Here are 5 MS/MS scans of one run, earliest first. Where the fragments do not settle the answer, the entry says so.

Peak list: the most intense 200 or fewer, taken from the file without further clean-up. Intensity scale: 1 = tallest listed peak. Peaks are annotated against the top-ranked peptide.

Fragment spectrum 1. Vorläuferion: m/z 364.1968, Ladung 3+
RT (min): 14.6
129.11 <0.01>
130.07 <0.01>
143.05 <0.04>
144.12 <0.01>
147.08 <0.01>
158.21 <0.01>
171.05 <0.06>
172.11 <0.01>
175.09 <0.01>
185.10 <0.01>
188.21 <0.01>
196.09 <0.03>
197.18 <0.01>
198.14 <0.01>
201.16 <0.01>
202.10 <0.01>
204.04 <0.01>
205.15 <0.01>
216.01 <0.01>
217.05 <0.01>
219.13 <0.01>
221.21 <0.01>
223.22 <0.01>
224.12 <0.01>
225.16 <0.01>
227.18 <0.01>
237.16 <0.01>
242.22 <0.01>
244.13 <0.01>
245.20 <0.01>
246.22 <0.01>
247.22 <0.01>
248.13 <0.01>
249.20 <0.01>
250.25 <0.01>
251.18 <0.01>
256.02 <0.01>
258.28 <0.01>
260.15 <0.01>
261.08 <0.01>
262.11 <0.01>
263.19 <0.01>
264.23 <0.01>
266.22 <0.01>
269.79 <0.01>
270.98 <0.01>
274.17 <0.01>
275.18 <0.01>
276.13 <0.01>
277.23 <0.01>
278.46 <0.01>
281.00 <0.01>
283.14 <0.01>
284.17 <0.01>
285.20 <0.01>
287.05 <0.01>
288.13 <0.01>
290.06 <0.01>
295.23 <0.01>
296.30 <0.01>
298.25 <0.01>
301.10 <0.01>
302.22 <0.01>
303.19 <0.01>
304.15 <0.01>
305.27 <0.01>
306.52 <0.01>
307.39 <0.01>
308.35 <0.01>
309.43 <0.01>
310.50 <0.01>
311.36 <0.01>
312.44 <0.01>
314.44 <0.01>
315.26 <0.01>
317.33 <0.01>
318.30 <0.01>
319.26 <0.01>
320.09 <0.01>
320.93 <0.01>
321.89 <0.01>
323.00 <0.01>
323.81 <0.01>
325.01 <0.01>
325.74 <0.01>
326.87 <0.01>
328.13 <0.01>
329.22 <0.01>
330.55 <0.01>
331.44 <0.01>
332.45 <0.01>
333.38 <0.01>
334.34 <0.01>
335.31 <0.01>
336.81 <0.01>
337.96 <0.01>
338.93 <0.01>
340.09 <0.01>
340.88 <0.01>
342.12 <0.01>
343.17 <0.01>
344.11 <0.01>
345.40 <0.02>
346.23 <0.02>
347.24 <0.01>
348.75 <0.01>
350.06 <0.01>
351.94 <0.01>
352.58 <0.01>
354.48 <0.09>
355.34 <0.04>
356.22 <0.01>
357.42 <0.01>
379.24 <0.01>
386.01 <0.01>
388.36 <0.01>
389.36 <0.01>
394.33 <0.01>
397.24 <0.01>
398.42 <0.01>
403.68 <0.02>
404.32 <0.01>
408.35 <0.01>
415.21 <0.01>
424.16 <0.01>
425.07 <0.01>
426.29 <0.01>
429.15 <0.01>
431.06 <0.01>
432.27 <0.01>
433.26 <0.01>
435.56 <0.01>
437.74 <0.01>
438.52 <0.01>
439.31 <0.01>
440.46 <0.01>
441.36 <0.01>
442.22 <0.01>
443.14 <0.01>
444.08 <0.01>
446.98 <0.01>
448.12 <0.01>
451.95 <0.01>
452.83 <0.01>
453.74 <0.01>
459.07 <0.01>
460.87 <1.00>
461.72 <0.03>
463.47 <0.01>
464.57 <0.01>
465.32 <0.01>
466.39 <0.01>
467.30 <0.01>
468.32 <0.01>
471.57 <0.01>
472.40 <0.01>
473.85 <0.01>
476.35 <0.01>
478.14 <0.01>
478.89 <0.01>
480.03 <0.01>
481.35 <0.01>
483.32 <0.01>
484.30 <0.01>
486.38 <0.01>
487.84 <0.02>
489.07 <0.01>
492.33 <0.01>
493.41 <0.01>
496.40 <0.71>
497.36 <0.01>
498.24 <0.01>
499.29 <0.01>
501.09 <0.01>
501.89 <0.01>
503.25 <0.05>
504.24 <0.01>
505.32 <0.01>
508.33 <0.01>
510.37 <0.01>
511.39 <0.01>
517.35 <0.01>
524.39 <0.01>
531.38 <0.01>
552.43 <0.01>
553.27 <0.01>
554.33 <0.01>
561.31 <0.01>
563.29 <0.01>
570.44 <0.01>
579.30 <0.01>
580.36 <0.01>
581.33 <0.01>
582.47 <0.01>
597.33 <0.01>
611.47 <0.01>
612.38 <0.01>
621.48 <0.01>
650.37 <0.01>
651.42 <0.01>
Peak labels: y8++ = 460.87, b2 = 171.05, y4 or y9++ = 496.40
Suggested sequence: VANRPGGYTR, 85%
Mods: none
Formula: C46H75N17O14
Precursor neutral mass: 1089.569 Da

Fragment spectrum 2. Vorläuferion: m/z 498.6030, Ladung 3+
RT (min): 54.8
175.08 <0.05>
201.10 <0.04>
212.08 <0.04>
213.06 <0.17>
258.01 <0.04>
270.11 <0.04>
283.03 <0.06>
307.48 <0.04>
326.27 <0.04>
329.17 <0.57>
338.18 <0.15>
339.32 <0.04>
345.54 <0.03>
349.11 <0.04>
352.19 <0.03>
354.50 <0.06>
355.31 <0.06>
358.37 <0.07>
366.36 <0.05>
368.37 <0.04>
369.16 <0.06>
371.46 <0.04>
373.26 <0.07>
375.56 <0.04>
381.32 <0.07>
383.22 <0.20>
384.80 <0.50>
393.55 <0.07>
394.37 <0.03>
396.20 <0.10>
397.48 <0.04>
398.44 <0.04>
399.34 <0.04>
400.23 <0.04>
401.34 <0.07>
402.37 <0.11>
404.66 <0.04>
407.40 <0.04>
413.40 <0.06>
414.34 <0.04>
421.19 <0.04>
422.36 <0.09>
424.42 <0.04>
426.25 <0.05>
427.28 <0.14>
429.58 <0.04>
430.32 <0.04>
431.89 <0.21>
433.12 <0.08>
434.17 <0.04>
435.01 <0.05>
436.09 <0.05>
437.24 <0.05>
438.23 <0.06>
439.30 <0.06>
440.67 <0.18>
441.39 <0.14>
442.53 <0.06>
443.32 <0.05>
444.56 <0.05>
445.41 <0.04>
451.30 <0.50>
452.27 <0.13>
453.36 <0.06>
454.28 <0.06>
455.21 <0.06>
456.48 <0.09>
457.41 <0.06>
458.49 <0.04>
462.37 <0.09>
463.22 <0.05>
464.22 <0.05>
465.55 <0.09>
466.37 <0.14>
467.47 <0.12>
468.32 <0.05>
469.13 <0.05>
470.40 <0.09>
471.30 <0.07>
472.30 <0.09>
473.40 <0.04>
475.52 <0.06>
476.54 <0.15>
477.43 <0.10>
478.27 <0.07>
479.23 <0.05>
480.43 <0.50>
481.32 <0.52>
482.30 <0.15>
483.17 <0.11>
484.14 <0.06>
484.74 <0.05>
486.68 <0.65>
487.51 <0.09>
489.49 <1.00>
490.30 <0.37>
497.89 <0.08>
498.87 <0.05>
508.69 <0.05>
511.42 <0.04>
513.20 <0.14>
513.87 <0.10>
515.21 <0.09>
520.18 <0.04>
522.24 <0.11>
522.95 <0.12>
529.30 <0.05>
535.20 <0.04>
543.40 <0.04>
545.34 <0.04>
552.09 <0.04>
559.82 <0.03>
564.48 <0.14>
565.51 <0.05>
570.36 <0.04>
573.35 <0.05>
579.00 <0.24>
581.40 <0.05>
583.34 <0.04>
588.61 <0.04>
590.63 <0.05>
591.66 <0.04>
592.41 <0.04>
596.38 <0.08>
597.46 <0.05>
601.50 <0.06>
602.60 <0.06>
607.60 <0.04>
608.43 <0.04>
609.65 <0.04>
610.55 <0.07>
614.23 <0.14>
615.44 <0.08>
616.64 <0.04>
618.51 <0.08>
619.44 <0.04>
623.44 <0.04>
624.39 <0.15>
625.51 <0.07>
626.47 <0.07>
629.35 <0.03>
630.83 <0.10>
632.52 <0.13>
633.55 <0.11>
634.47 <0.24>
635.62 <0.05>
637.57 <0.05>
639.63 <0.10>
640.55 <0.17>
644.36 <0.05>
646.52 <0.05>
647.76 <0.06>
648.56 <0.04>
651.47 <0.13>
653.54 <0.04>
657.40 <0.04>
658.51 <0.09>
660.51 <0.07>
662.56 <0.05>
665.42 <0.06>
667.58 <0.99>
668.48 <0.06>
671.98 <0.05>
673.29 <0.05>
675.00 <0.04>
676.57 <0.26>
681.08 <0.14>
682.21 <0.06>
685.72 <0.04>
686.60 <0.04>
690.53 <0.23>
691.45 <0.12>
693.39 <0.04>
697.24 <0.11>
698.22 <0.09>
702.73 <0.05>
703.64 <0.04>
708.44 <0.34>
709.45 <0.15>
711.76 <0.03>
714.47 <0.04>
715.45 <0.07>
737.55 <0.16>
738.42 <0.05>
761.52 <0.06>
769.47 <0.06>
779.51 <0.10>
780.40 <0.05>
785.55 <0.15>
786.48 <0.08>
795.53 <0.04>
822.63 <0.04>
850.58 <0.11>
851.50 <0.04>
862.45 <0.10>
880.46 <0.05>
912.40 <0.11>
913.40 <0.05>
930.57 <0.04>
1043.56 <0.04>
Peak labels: y2 = 338.18, y3 = 451.30, y4 = 564.48, y5 = 651.47, y6 = 708.44, y7 = 779.51, y13++ = 676.57, b5 = 402.37, b6 = 515.21, b7 = 614.23, b8 = 715.45, b10++ = 422.36, b11 = 930.57, b12 = 1043.56, b12++ = 522.24, b13++ = 579.00, y9-H2O++ = 481.32, y13-H2O++ = 667.58, b9-H2O++ = 384.80, y3 M+1 = 452.27, y4 M+1 = 565.51, y6 M+1 = 709.45, y7 M+1 = 780.40
Suggested sequence: AADGSIVTAGSIIYR, 99%
Mods: none
Formula: C65H108N18O22
Precursor neutral mass: 1492.787 Da

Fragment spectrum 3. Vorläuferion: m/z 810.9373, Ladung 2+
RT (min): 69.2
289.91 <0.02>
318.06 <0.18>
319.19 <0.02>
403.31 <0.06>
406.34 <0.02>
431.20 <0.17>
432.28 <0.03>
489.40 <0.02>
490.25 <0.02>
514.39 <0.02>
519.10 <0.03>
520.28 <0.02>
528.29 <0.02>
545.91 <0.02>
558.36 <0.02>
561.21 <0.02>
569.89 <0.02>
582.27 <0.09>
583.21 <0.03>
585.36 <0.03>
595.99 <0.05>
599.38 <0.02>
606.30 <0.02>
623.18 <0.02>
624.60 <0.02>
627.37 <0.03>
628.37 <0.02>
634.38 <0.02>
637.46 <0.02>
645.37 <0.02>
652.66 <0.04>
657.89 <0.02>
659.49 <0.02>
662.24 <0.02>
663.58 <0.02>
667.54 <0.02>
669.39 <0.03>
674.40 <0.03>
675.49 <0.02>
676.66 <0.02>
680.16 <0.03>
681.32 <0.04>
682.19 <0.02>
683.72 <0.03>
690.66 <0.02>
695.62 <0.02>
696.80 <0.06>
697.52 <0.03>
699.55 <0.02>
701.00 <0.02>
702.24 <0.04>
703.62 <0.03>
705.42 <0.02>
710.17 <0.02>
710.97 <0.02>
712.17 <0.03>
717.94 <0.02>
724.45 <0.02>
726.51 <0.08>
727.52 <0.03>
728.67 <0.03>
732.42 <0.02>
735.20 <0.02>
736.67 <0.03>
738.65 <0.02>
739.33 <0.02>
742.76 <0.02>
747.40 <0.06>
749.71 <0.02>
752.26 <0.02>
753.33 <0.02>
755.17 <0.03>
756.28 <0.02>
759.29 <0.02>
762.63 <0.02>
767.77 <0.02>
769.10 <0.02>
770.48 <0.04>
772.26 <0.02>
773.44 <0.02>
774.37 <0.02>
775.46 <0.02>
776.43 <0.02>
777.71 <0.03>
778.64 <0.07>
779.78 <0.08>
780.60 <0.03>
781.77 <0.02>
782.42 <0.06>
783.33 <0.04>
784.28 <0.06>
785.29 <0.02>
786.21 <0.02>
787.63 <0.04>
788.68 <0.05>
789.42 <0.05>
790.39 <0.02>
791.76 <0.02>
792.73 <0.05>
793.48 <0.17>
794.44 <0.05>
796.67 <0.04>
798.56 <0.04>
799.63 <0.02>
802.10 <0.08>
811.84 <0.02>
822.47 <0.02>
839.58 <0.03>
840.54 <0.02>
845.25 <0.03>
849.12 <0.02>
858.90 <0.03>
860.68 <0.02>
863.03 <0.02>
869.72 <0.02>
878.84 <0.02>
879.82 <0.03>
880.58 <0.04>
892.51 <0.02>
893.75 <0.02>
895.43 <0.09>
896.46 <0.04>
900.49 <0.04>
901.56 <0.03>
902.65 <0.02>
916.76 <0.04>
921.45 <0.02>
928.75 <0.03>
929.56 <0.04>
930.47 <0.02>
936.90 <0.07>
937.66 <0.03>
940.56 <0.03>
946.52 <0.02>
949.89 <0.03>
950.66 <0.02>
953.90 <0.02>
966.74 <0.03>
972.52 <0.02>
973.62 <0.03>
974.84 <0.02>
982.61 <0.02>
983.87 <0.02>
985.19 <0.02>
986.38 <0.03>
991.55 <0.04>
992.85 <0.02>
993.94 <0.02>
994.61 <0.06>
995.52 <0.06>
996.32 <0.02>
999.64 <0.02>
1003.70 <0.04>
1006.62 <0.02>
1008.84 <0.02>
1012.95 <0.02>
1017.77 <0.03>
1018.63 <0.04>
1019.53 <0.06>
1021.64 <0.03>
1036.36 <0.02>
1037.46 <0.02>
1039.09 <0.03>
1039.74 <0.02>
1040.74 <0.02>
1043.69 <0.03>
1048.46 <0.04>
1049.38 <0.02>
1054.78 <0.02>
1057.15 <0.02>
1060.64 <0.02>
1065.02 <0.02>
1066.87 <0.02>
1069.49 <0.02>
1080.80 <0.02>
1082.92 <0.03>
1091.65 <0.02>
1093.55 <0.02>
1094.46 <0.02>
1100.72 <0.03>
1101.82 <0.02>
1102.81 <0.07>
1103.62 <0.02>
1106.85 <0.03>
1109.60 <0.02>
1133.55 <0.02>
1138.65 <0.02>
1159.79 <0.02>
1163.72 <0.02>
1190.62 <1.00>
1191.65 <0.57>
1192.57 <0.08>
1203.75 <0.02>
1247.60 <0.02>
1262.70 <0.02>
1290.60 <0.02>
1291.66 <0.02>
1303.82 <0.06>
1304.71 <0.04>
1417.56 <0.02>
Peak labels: y4 = 582.27, y5 = 681.32, y6 = 782.42, y7 = 895.43, y8 = 994.61, y9 = 1093.55, y10 = 1190.62, b3 = 318.06, b4 = 431.20, b6 = 627.37, b7 = 726.51, b8 = 839.58, b9 = 940.56, b10-H2O = 1021.64, a6 = 599.38, b4 M+1 = 432.28, y4 M+1 = 583.21, y5 M+1 = 682.19, b7 M+1 = 727.52, b8 M+1 = 840.54, y7 M+1 = 896.46, y10 M+1 = 1191.65
Suggested sequence: GM(ox)LIPVVITVYEDR, 50%; GM(ox)IIPVVITVYEDR, 50%
Precursor neutral mass: 1619.860 Da

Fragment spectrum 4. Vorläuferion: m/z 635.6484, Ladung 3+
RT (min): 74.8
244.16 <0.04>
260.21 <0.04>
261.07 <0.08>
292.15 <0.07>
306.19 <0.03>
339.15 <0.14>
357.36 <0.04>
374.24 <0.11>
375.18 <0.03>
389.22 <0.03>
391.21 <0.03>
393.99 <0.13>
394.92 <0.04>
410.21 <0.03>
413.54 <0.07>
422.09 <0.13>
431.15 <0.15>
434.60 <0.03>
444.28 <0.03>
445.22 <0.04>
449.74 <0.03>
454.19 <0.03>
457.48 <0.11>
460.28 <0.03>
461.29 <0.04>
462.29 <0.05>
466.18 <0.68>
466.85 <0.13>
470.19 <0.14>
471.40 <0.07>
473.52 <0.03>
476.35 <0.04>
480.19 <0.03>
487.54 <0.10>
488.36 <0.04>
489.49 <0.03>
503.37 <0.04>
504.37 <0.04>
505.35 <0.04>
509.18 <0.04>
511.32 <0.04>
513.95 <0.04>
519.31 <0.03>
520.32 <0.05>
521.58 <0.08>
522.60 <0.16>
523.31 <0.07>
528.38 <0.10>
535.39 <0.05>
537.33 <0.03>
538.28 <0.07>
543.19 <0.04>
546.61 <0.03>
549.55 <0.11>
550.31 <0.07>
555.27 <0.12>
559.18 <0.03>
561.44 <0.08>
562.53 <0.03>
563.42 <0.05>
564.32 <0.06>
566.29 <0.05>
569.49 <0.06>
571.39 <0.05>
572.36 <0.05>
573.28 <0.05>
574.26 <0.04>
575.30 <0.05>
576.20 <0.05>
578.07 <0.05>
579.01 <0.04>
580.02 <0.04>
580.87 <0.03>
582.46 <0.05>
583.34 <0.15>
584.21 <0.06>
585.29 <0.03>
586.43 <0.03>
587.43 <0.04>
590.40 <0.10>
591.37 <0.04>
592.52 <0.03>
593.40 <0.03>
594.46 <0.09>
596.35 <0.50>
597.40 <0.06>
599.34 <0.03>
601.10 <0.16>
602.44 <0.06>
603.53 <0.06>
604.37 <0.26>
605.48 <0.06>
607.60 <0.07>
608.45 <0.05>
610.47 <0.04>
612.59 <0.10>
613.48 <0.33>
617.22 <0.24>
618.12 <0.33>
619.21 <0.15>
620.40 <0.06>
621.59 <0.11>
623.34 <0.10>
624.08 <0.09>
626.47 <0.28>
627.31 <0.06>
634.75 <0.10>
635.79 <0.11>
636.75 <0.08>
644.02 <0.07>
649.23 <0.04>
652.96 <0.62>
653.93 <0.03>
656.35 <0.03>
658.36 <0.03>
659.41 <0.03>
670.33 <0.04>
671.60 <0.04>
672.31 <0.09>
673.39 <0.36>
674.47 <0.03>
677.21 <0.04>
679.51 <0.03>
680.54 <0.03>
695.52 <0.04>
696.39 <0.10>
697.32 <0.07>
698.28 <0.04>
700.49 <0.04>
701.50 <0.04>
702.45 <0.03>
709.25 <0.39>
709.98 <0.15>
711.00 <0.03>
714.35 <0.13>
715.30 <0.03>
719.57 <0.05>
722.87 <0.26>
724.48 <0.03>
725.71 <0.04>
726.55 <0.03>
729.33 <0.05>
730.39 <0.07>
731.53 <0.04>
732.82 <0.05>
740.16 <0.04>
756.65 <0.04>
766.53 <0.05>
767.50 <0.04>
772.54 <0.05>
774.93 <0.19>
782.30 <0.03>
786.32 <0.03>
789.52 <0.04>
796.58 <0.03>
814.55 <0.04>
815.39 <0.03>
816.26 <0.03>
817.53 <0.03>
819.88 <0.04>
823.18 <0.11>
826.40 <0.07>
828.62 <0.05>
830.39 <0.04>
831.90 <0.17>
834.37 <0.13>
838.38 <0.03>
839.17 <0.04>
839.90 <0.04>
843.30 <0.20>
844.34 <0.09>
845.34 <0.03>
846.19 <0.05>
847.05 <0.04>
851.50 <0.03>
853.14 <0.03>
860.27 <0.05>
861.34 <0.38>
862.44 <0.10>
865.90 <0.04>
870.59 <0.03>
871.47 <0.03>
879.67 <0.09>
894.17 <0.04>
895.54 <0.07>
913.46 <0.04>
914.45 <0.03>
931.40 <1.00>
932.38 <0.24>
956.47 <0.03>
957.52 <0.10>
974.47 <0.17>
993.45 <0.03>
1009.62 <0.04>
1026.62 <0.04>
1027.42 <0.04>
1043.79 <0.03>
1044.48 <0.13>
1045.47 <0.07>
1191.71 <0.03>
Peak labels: y2 = 260.21, y5 = 590.40, y7 = 834.37, y8 = 931.40, y8++ = 466.18, y9 = 1044.48, y9++ = 522.60, y10++ = 596.35, y11++ = 652.96, y12++ = 709.25, y13++ = 774.93, y14++ = 831.90, b5 = 601.10, b6 = 714.35, b7 = 861.34, b8 = 974.47, b3-H2O = 339.15, b4-H2O = 470.19, b5-H2O = 583.34, b6-H2O = 696.39, b7-H2O = 843.30, y5 M+1 = 591.37, b7-H2O M+1 = 844.34, b7 M+1 = 862.44, y8 M+1 = 932.38, y9 M+1 = 1045.47
Suggested sequence: ELNMIIM(ox)LPDENTDLK, 99%
Mods: oxidation on M7
Formula: C81H137N19O29S2
Precursor neutral mass: 1903.923 Da

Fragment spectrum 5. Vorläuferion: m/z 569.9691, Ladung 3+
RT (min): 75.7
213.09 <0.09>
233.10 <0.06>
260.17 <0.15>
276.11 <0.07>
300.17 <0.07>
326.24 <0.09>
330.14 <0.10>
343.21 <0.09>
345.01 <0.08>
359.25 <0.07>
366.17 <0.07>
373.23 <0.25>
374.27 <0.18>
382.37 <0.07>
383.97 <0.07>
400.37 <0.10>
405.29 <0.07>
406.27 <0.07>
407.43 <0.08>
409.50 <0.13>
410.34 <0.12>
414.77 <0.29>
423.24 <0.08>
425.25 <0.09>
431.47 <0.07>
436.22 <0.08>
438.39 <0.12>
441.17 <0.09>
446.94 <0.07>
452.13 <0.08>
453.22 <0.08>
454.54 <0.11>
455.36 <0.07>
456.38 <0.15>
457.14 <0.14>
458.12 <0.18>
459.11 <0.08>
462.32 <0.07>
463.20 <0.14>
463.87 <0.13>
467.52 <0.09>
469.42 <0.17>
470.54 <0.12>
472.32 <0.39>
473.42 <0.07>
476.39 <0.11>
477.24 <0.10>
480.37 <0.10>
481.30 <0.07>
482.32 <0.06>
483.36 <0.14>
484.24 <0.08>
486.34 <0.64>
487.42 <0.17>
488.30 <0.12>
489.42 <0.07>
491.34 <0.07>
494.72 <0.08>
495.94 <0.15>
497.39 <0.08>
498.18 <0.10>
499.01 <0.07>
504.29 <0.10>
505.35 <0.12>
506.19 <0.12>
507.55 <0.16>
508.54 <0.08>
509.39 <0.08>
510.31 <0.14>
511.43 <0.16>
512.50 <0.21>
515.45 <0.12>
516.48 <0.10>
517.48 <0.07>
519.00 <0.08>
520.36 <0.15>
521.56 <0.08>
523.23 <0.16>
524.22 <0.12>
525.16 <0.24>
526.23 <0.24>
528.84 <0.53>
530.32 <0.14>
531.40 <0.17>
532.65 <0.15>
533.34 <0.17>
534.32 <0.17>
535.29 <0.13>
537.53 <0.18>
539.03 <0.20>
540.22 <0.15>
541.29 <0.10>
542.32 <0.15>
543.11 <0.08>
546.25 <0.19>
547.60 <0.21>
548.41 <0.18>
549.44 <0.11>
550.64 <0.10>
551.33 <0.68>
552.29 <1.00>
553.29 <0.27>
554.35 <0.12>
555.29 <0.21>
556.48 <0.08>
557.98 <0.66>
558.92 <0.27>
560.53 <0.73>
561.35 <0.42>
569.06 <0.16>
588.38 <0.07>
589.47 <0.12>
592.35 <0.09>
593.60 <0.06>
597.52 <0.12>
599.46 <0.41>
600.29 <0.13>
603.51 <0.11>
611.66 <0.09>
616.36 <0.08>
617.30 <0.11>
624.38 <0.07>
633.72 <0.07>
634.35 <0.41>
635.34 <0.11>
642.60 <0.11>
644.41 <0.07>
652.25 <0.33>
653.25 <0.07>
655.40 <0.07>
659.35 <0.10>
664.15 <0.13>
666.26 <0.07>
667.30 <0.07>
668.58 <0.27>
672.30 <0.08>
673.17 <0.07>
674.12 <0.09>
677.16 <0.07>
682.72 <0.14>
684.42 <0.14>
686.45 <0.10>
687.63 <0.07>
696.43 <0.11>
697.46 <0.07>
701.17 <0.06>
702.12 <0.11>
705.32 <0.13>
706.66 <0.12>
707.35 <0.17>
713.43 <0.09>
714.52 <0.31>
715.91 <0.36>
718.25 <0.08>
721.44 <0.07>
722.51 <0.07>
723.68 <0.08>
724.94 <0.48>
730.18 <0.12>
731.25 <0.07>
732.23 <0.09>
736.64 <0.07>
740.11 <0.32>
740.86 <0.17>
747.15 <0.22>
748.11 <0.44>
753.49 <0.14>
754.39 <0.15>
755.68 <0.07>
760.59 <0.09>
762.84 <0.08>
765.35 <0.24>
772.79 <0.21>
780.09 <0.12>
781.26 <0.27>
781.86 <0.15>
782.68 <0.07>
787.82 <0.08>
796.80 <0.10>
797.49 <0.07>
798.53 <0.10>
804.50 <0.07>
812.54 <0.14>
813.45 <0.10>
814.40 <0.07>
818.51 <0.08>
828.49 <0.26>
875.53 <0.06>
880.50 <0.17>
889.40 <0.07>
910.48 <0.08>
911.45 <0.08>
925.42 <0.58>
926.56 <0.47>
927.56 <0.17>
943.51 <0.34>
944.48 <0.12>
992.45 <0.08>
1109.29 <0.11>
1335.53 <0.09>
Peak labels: y2 = 260.17, y3 = 373.23, y4 = 486.34, y5 = 599.46, y6 = 714.52, y7 = 828.49, y7++ = 414.77, y8 = 943.51, y8++ = 472.32, y9++ = 528.84, y12++ = 715.91, b4 = 551.33, b5 = 652.25, b6 = 765.35, b9++ = 555.29, b11 = 1335.53, b12++ = 724.94, y6-H2O = 696.43, y4 M+1 = 487.42, y5 M+1 = 600.29, b5 M+1 = 653.25, y8 M+1 = 944.48
Suggested sequence: YNSWTLDNDILLIK, 99%
Mods: none
Formula: C79H122N18O24
Precursor neutral mass: 1706.885 Da

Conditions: Digestion of the proteins employed trypsin. Recorded with CID fragmentation (instrument: LTQ Orbitrap Velos). Fragment tolerance: 0.5 m/z.